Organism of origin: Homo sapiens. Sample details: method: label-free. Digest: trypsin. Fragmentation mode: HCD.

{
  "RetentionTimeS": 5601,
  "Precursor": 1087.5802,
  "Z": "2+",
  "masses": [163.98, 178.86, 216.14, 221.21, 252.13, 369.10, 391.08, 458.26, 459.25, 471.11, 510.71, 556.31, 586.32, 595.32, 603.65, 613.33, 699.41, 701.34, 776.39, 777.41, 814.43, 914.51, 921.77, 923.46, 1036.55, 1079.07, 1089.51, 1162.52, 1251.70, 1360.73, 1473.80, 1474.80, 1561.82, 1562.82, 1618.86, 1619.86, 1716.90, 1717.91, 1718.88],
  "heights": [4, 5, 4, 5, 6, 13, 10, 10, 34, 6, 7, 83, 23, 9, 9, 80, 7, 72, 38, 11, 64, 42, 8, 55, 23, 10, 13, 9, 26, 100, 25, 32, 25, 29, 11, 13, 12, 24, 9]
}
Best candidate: KSLEGADLPNLLFYGPPGTGK
Match confidence: very high
Formula: C100H156N24O30
Explained intensity: 84%
Bond coverage: 11 of 20
Protein match: Replication factor C subunit 4 (RFC4, P35249)
Observed mass: 2173.146 Da
Fragment ions: 459.25 y5 | 556.31 y6 | 613.33 y7 | 776.39 y8 | 923.46 y9 | 1036.55 y10 | 1360.73 y13 | 1473.80 y14 | 1716.90 y17 | 216.14 b2 | 458.26 b4 | 586.32 b6 | 701.34 b7 | 814.43 b8 | 1251.70 b12 | 1561.82 b14 | 1618.86 b15 | 595.32 y7-H2O | 1079.07 prec-NH3^2 | 252.13 internal-GPP | 1474.80 y14 M+1 | 1562.82 b14 M+1 | 1619.86 b15 M+1 | 1717.91 y17 M+1